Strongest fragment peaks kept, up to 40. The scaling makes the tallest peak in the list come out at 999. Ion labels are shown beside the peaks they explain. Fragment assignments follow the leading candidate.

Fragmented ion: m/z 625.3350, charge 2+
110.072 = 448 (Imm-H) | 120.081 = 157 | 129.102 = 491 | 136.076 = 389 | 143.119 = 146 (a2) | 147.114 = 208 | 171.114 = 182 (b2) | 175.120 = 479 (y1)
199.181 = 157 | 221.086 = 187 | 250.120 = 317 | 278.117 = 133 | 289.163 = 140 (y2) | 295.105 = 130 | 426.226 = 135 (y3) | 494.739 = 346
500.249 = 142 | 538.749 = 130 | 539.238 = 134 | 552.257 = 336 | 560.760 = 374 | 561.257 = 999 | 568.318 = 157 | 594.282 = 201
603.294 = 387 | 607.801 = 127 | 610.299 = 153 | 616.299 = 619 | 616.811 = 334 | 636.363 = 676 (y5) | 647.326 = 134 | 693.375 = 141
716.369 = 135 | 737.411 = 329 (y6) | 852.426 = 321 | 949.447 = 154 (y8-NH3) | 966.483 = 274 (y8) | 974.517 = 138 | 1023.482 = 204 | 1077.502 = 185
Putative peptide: LGLNDTPLHNR, highly likely
Calculated mass: 1248.6575 Da | Error: -1.6 ppm | Explained intensity: 27% | Bonds covered: 7 of 10 | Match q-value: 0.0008 | Precursor neutral mass: 1248.655 Da | Residues whose order the peaks leave open: L1-G2, N4-D5, P7-L8

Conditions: The biological material was derived from Saccharomyces cerevisiae. Recorded for this sample: material: mitochondria; genotype: fmp40 deletion; method: Orbitrap Exploris 480, DDA positive mode. Enzyme used for proteolysis: trypsin. Fragmentation: HCD.